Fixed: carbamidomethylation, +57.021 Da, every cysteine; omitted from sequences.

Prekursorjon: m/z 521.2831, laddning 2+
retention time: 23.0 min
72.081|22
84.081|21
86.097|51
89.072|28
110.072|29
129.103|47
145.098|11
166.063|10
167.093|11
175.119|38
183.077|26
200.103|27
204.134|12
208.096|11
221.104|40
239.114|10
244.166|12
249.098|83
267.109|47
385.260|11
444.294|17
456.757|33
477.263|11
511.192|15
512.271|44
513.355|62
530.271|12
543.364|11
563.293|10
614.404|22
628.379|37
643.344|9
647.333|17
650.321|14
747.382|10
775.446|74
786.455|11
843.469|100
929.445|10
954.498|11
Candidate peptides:
1. EHFDLRPK	99%
Modifications: none
Bonds covered: 5 of 7
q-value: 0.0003
Observed mass: 1040.552 Da
Order taken from the database: L5-R6, P7-K8
Identified fragments: 84.081 immonium K-NH3 | 86.097 immonium L/I | 110.072 immonium H | 129.103 y1-H2O | 239.114 a2 | 244.166 y2 | 249.098 b2-H2O | 267.109 b2 | 456.757 y7^2 | 511.192 b4-H2O | 512.271 parent-H2O^2 | 513.355 y4 | 628.379 y5 | 775.446 y6
Probable co-eluting peptide: AQGGDAVVVAR/2 at m/z 521.79, with 175.119 y1 | 200.103 b2 | 444.294 y4 | 543.364 y5 | 614.404 y6 | 843.469 y9

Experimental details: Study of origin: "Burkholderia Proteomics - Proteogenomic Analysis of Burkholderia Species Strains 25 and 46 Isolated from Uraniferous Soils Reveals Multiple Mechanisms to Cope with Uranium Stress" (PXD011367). The sample analysed here came from Burkholderia sp. H5.7(2011). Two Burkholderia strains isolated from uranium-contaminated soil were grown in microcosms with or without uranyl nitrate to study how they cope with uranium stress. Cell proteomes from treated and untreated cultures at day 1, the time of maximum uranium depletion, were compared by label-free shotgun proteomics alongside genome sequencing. Sample details: strain: SRS-46; genome: SAMN08567954; material: cells; treatment: untreated (no uranium); dose: 0 µM uranium; time: 1 day; medium: 4 M medium with 0.04% yeast extract. The proteins were cleaved with trypsin. The peptides were measured on Q Exactive.